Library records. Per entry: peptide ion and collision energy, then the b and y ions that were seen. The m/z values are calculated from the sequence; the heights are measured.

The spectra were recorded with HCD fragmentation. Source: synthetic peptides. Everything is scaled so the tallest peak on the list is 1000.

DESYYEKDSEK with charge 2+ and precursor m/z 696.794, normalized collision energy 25
[147.11,140] <y1+>; [245.08,330] <b2+>; [276.16,30] <y2+>;
[332.11,240] <b3+>; [363.19,240] <y3+>; [449.71,40] <y7++>;
[478.21,100] <y4+>; [495.17,60] <b4+>; [531.24,170] <y8++>;
[574.76,1000] <y9++>; [606.31,150] <y5+>; [639.28,520] <y10++>;
[658.24,50] <b5+>; [735.35,240] <y6+>; [787.28,30] <b6+>;
[898.42,460] <y7+>; [915.37,20] <b7+>; [1030.40,160] <b8+>;
[1061.48,180] <y8+>; [1117.43,30] <b9+>; [1148.51,290] <y9+>;
[1246.47,100] <b10+>

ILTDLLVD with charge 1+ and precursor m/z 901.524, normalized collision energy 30
[134.04,20] <y1+>; [227.18,300] <b2+>; [233.11,40] <y2+>;
[328.22,60] <b3+>; [443.25,1000] <b4+>; [459.28,20] <y4+>;
[556.33,700] <b5+>; [669.42,150] <b6+>; [768.49,30] <b7+>

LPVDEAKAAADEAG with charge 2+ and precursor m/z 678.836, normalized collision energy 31
[147.08,410] <y2+>; [211.14,760] <b2+>; [276.12,90] <y3+>;
[310.21,240] <b3+>; [391.15,60] <y4+>; [412.73,30] <b8++>;
[425.24,220] <b4+>; [448.25,60] <b9++>; [462.18,50] <y5+>;
[483.77,120] <b10++>; [533.22,30] <y6+>; [541.28,390] <b11++>;
[554.28,210] <b5+>; [573.77,10] <y12++>; [604.26,70] <y7+>;
[605.80,560] <b12++>; [622.29,1000] <y13++>; [625.32,220] <b6+>;
[641.32,420] <b13++>; [732.35,130] <y8+>; [753.41,120] <b7+>;
[803.39,190] <y9+>; [824.45,160] <b8+>; [895.49,220] <b9+>;
[932.43,150] <y10+>; [966.53,180] <b10+>; [1047.46,510] <y11+>;
[1081.55,130] <b11+>; [1146.53,400] <y12+>; [1210.59,130] <b12+>;
[1243.58,130] <y13+>

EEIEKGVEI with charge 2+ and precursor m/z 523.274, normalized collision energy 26
[132.10,1000] <y1+>; [259.09,410] <b2+>; [261.14,210] <y2+>;
[372.18,50] <b3+>; [394.23,210] <y7++>; [417.23,20] <y4+>;
[457.73,40] <b8++>; [545.33,280] <y5+>; [674.37,610] <y6+>;
[686.34,40] <b6+>; [785.40,200] <b7+>; [787.46,710] <y7+>;
[914.45,310] <b8+>; [916.50,50] <y8+>